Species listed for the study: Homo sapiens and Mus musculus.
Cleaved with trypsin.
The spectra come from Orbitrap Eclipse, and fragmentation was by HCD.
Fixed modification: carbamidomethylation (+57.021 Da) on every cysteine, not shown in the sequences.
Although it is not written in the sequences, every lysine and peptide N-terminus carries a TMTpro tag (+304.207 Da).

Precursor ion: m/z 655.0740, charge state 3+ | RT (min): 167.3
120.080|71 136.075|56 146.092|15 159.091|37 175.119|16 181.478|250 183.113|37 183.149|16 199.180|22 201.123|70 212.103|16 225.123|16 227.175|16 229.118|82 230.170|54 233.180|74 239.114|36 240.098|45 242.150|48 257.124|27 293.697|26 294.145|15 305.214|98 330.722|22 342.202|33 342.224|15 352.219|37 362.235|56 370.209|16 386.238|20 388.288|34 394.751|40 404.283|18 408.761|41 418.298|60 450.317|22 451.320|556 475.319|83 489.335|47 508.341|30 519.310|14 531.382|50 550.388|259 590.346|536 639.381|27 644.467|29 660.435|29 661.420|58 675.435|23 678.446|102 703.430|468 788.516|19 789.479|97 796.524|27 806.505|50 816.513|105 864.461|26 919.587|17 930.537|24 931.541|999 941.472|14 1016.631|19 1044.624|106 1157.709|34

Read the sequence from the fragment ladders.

The precursor, m/z 655.0740 with charge state 3+, has neutral mass 1962.200 Da.

For the y series, read from the C-terminus and start from water plus a proton (19.018):
y1 451.320: +432.302 = K(+304.21)
y2 550.388: +99.068 = V
y3 678.446: +128.058 = Q
y4 806.505: +128.059 = Q
y5 919.587: +113.082 = L/I
Subtract the last y ion from the whole peptide (MH+): 1043.62 = an open gap

The b-ion series, read from the N-terminus, with a start of 1.007 (one proton):
b1 362.235: +361.228 = G with the terminal +304.21
b2 475.319: +113.084 = L/I
b3 590.346: +115.027 = D
b4 703.430: +113.084 = L/I
b5 816.513: +113.083 = L/I
b6 931.541: +115.028 = D
b7 1044.624: +113.083 = L/I
b8 1157.709: +113.085 = L/I

It matches GLDLLDILQQVK, which is 1962.201 Da by calculation. The ladders do not distinguish L from I.

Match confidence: 99%
Labelled peaks: y(1) +K = 451.320, y(2) +V = 550.388, y(3) +Q = 678.446, y(4) +Q = 806.505, y(5) +L = 919.587, b(1) +G = 362.235, b(2) +L = 475.319, b(3) +D = 590.346, b(4) +L = 703.430, b(5) +L = 816.513, b(6) +D = 931.541, b(7) +I = 1044.624, b(8) +L = 1157.709, y(3)-H2O = 660.435, y(3)-NH3 = 661.420, y(4)-NH3 = 789.479, a(4) = 675.435, a(5) = 788.516, a(7) = 1016.631, int LL-CO = 199.180, int LD-CO = 201.123, int LL = 227.175, int LD = 229.118, int LQ = 242.150, int QQ = 257.124, int LDL = 342.202, int LQQ = 370.209, cleaved tag = 305.214